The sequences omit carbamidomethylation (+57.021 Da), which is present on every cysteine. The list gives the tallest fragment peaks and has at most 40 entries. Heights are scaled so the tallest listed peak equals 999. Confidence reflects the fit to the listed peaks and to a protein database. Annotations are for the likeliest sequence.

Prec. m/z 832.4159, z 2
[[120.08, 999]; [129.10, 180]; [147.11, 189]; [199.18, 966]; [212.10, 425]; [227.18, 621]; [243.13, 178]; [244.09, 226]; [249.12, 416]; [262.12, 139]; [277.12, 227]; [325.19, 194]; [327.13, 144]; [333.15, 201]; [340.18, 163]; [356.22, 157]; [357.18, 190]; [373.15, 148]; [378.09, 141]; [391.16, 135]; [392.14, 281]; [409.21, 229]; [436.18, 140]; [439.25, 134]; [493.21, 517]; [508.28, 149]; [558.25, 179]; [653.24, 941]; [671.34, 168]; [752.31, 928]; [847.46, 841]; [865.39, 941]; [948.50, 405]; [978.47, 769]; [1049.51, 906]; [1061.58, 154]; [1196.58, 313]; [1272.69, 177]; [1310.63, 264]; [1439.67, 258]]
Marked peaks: 147.11 [y1], 409.21 [y3], 508.28 [y4], 847.46 [y7], 948.50 [y8], 1061.58 [y9], 1272.69 [y11], 277.12 [b2], 392.14 [b3], 129.10 [y1-H2O], 249.12 [a2], 325.19 [internal-PNL], 327.13 [internal-DPN], 340.18 [internal-PLE], 439.25 [internal-PLEV], 120.08 [F immonium]
Top hit: FEDPNLTPLEVFDK
Estimated confidence: 0.99
Next best: n/a
Modified residues: none
Precursor error: +1.9 ppm
Bond coverage: 8 of 13
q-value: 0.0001
Measured neutral mass: 1662.817 Da
Stretches of unproven order: F1-E2, P4-N5, P8-E10, F12-D13

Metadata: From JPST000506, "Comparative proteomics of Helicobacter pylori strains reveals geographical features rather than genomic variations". Sample conditions: organism: Helicobacter pylori. Proteolytic enzyme: trypsin.